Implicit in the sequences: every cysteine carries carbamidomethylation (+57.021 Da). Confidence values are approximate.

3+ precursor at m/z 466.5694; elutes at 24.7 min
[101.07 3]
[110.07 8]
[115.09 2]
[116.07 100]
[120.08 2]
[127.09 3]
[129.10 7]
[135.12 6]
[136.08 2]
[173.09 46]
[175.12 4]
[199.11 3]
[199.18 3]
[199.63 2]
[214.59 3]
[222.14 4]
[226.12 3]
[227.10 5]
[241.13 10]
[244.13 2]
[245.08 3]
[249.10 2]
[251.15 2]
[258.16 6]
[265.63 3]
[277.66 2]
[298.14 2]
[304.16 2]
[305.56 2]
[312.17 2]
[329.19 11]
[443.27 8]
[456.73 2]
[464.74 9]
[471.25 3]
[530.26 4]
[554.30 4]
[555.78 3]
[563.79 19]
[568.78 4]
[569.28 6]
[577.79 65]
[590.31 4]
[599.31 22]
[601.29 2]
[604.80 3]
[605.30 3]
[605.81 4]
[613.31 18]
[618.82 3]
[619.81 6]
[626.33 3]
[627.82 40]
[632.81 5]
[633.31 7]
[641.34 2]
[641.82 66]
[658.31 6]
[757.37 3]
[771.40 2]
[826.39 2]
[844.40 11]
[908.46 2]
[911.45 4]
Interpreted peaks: 116.07: y1; 173.09: y2; 244.13: y3; 626.33: y6; 757.37: y7; 844.40: y8; 258.16: b2; 329.19: b3; 554.30: b5; 277.66: b5^2; 641.34: b6; 464.74: b8^2; 577.79: b10^2; 613.31: b11^2; 641.82: b12^2; 226.12: y3-18; 826.39: y8-18; 241.13: b2-17; 312.17: b3-17; 911.45: b8-17; 568.78: b10-18^2; 569.28: b10-17^2; 604.80: b11-17^2; 632.81: b12-18^2; 633.31: b12-17^2; 199.11: PE-28 internal; 227.10: PE internal; 298.14: PEA internal; 101.07: imm Q; 605.30: b11-17^2+i
Top hit: TRAPQSMRPEAGP
Posterior probability: 99%
Modifications: none
Molecular formula: C57H96N20O19S
Theoretical neutral mass: 1396.6881 Da
Precursor error: -1.3 ppm
Explained intensity: 68%
Backbone bonds with an ion: 9 of 12
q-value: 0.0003
Organism: Mus musculus

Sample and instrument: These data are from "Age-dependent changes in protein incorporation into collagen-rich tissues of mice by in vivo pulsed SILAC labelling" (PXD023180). The sample derives from Mus musculus. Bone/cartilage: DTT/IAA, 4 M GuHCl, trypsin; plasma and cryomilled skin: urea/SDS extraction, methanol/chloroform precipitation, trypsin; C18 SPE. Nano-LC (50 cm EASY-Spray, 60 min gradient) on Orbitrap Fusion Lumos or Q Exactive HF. Sample details: treatment: pulsed SILAC heavy lysine diet. Enzymatic digestion was performed using trypsin. MS2 fragmentation method: HCD.